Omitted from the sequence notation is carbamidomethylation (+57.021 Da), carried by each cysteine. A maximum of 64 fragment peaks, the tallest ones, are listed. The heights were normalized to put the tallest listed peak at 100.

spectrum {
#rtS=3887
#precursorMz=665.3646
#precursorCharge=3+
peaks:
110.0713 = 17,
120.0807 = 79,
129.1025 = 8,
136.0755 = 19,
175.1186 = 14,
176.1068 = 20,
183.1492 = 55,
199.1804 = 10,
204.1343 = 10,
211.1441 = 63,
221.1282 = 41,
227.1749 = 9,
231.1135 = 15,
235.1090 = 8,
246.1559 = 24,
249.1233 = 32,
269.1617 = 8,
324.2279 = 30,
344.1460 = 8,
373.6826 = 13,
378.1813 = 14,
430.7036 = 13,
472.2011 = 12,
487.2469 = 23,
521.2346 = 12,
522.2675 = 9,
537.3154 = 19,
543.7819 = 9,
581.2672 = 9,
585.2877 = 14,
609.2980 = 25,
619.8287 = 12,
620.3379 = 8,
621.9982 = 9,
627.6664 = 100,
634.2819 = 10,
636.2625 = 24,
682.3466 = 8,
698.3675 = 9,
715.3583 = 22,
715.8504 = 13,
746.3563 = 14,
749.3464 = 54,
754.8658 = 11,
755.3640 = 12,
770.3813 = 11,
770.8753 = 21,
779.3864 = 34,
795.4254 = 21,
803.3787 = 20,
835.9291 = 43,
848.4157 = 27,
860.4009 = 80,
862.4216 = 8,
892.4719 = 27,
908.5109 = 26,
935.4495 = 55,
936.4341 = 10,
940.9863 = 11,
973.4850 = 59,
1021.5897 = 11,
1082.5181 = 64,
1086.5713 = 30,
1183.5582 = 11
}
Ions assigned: 110.07: imm(H); 120.08: imm(F); 175.12: y1+; 183.15: a2+; 199.18: internal LL-CO; 211.14: b2+; 227.17: internal LL; 235.11: internal SF; 246.16: y2+; 324.23: b3+; 344.15: internal DDI; 373.68: y6++; 430.70: y8++; 472.20: internal LQDD; 487.25: y9++; 522.27: y4+; 609.30: y5+; 627.67: y17+++; 715.36: y13++; 746.36: y6+; 770.38: y14-H2O++; 770.88: y14-NH3++; 779.39: y14++; 795.43: b7+; 803.38: y7+; 835.93: y15++; 860.40: y8+; 892.47: y16++; 908.51: b8+; 973.49: y9+; 1021.59: b9+; 1086.57: y10+
Best match: LPLLQDDIILGGHSFEAR
Conf.: very strong
Close rivals: none found
Mods: none | Formula: C90H144N24O27 | Error: +4.4 ppm | Explained intensity: 61% | Cleavages seen: 15 of 17 | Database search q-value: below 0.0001 | Order not shown by the fragments: F15-E16

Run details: The sample comes from Scophthalmus maximus. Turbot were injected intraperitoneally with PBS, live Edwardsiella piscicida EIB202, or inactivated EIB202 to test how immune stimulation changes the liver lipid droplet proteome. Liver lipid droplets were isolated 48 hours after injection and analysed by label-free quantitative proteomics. Proteins were digested with trypsin. Tandem mass spectra were obtained on Q Exactive HF by means of HCD fragmentation.